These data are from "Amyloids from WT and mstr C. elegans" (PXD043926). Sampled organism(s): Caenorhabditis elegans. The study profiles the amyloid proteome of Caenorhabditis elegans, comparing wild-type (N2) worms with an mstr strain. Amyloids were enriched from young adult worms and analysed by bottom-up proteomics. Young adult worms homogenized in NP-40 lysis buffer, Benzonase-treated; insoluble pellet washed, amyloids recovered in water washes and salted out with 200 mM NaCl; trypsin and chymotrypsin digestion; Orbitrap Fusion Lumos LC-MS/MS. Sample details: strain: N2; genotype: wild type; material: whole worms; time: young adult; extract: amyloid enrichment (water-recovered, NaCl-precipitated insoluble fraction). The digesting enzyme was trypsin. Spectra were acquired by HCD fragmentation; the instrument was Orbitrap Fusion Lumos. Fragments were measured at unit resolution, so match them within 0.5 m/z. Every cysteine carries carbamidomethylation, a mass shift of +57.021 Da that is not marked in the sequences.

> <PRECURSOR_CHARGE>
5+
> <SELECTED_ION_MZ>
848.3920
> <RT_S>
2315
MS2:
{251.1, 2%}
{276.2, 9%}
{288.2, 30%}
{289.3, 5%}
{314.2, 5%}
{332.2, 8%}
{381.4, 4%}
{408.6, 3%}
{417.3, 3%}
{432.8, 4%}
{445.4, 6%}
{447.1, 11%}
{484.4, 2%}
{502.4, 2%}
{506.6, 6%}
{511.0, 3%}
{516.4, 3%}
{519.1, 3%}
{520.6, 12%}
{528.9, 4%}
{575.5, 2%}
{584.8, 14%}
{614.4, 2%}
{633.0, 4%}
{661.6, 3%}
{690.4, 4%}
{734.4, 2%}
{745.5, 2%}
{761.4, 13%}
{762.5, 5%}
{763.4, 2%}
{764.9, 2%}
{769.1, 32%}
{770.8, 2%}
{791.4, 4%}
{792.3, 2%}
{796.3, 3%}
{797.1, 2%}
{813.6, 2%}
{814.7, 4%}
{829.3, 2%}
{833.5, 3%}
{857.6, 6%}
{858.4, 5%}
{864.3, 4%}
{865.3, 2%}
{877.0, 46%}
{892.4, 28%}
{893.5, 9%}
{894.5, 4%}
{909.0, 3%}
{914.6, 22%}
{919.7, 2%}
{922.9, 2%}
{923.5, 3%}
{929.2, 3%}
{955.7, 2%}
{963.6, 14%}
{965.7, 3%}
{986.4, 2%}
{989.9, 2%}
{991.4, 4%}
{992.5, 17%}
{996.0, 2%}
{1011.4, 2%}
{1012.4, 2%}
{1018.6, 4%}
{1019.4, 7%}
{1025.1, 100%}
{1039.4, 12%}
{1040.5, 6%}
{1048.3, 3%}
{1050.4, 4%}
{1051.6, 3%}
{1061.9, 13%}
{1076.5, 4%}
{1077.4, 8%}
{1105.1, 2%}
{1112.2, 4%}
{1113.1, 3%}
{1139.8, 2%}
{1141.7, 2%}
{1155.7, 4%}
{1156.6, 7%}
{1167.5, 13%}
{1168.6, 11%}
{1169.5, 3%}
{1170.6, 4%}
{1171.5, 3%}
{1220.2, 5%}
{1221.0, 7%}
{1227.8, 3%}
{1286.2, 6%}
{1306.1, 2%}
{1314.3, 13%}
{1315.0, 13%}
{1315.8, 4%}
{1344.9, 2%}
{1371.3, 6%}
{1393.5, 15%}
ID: FRCPEAMFQPSFLGMESAGIHETSYNSIMKCDIDIR
Confidence: confident, 99%
Next best: none
Formula: C183H281N49O57S5; Monoisotopic mass: 4236.9199 Da; Precursor error: +0.9 ppm; Explained intensity: 33%; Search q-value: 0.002; Protein match: Actin-1 (act-1, P0DM41); Location: 256-291; Protein's organism: Caenorhabditis elegans; Order not fixed by the main ion series: F1-E5, S11-L13, G14-M15, G19-K30, C31-D32, I33-D34, I35-R36
Fragment matches: 276.2: a2 | 288.2: y2 | 447.1: b7++ or b3-NH3 | 516.4: y4 | 520.6: b8++ | 584.8: b9++ | 614.4: y5-NH3 | 690.4: b5 | 761.4: b6 | 762.5: b6 M+1 | 791.4: y6 | 792.3: y6 M+1 | 892.4: b7 | 893.5: b7 M+1 | 992.5: y26+++ | 1039.4: b8 | 1040.5: b8 M+1 | 1076.5: y18++ | 1112.2: y19++ | 1155.7: y20++ | 1167.5: b9 | 1168.6: b9 M+1 | 1220.2: y21++ | 1314.3: y23++